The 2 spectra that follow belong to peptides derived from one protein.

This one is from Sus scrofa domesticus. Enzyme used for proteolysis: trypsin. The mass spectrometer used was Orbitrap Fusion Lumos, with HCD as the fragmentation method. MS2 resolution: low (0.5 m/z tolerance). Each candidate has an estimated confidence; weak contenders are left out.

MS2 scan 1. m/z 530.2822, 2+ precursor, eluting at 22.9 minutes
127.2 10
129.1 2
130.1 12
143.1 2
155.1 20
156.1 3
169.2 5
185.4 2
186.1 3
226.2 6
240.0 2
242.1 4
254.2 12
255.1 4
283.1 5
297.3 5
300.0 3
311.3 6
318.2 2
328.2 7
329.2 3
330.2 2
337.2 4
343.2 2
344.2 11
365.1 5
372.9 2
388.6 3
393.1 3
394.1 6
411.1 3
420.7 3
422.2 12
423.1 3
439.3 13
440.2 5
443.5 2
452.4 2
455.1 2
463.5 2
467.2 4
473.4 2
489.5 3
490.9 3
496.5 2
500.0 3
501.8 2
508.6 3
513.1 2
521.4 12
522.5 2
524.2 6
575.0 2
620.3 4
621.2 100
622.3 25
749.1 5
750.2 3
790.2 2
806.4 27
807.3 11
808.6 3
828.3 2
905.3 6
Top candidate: GPVGQPGPQGR(+10) - high
Annotated peaks: 127.2 (a(2)), 155.1 (b(2)), 226.2 (a(3)), 242.1 (y(2)), 254.2 (b(3)), 283.1 (a(4)), 422.2 (b(5)-NH3), 423.1 (b(5)-NH3 13C), 439.3 (b(5)), 440.2 (b(5) 13C), 467.2 (y(4)), 521.4 (parent-H2O++), 524.2 (y(5)), 621.2 (y(6)), 622.3 (y(6) 13C), 806.4 (y(8)), 807.3 (y(8) 13C), 905.3 (y(9))

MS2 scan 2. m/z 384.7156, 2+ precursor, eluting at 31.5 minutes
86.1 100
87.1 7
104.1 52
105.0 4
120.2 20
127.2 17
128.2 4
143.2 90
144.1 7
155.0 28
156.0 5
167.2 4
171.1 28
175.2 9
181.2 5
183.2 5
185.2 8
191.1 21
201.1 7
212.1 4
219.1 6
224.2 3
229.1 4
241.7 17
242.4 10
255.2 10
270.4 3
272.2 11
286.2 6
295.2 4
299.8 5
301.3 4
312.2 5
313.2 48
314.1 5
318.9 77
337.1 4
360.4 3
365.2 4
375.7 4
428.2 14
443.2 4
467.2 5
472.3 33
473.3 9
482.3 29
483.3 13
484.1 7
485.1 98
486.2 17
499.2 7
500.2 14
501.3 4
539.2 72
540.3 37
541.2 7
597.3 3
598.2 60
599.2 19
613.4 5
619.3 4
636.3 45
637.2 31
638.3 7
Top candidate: GLLGDAGR(+10) - high
Annotated peaks: 86.1 (immonium L/I), 143.2 (a(2)), 171.1 (b(2)), 185.2 (y(1)), 313.2 (y(3)), 428.2 (y(4)), 467.2 (y(5)-H2O), 485.1 (y(5)), 486.2 (y(5) 13C), 598.2 (y(6)), 599.2 (y(6) 13C)

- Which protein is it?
  Collagen type IX alpha 2 chain (COL9A2, A0A4X1VU67).

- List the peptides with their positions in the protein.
  GLLGDAGR (327-334), GPVGQPGPQGR (522-532).

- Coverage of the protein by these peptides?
  19 of 817 residues, which is 2%.